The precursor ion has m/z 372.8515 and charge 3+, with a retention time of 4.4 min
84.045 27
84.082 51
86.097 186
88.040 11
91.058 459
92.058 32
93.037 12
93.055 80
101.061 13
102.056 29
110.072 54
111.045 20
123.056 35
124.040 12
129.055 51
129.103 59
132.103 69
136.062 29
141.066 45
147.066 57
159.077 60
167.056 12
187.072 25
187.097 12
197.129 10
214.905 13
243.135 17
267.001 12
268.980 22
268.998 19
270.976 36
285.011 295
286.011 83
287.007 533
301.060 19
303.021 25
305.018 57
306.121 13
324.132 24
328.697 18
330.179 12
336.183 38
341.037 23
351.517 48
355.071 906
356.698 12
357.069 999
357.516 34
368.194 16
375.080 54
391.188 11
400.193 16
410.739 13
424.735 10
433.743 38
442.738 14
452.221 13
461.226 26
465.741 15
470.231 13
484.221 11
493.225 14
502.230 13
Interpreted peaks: 84.05 imm E-H2O, 84.08 imm K-NH3, 86.10 imm L/I, 102.06 imm E, 110.07 imm H, 132.10 y1, 159.08 a2, 187.07 b2, 243.14 y2-H2O, 306.12 b3-H2O, 324.13 b3, 351.52 precursor-CH4SO+++, 433.74 y7-CH4SO++, 465.74 y7++, 484.22 b8-H2O++, 493.23 b8++
Proposed sequence: GEHM(+15.99)KKEEL (confidence 80%); alternatively anything else (confidence 20%)
Precursor neutral mass: 1115.533 Da

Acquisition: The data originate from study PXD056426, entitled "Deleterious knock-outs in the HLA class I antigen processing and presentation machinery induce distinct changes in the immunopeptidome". Origin (species): Homo sapiens. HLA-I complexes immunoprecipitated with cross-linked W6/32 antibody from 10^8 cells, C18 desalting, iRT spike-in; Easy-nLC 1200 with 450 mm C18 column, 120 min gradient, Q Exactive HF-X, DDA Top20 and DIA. Experimental condition: strain: HAP1; material: cultured cells; extract: HLA class I immunopeptides (W6/32 immunoprecipitation). Protease digestion: not performed. How were the ions fragmented? By HCD.